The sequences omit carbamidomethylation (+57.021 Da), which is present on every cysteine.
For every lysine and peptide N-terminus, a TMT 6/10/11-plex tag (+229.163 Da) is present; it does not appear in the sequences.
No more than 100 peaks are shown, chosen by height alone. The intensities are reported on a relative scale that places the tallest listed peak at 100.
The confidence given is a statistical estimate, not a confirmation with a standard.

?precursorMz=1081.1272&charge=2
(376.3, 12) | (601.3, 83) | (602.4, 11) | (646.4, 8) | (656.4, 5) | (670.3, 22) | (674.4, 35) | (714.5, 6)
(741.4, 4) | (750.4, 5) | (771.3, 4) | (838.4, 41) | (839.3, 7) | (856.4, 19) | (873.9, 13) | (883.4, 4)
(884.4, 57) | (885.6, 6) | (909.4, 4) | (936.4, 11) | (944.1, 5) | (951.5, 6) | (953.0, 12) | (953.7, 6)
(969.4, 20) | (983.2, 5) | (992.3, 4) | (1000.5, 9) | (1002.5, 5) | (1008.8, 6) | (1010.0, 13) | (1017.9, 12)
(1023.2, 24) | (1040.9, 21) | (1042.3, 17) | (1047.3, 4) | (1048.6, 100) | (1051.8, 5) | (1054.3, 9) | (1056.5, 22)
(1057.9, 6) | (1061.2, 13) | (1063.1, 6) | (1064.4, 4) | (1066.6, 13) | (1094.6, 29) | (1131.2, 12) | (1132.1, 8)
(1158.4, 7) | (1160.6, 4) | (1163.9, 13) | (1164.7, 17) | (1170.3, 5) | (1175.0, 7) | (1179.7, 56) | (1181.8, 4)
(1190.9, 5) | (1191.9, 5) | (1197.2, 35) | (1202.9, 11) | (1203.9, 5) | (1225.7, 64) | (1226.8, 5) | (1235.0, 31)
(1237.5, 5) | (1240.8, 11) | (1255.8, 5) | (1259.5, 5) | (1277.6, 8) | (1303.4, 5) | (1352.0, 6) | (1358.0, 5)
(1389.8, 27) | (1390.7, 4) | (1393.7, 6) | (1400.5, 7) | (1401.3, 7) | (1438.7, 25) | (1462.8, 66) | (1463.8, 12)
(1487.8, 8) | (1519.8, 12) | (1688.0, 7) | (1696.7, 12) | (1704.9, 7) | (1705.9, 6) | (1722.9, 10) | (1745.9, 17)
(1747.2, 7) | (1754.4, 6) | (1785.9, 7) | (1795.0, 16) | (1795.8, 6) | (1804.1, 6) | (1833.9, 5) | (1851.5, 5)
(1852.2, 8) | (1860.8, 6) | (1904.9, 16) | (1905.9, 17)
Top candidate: SKPIPIMPAS[+79.9663]PQK
Posterior probability: 99%
Runners-up: -
Modifications: phosphorylation on S10; Mass error: +2.2 ppm; Intensity explained: 47%; Cleavages seen: 9 of 12; From protein: Dynamin-1-like protein (DNM1L, O00429); Protein positions: 607-619; Taxon: Homo sapiens; Neutral mass: 2160.240 Da; Residues the ladder does not order: S1-K2, P5-I6, P11-Q12
Labelled peaks:
y_1	376.3
y_3	601.3
y_5	839.3
y_6	936.4
y_9	1277.6
y_11	1487.8
b_2	674.4
b_3	771.3
b_4	884.4
b_6	1094.6
b_7	1225.7
b_9	1393.7
b_12	1785.9
y_4-H3PO4	670.3
y_4-H2O	750.4
y_5-H3PO4	741.4
y_6-H3PO4	838.4
y_7-H3PO4	969.4
y_9-H3PO4	1179.7
y_9-H2O	1259.5
y_11-H3PO4	1389.8
y_12-H3PO4++	873.9
b_2-H2O	656.4
b_10-H3PO4	1462.8
b_12-H3PO4	1688.0
a_2	646.4
a_5	953.7
a_6	1066.6
y_3 iso1	602.4
b_4 iso1	885.6
b_7 iso1	1226.8
b_10-H3PO4 iso1	1463.8

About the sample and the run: Sampled organism(s): Homo sapiens. Recorded for this sample: strain: HEK293T; material: cells; extract: phosphopeptide enrichment (Fe-NTA); fraction: 1. The sample was digested using trypsin. These are CID spectra acquired on Orbitrap Fusion Lumos. Fragments were measured at unit resolution, so match them within 0.5 m/z.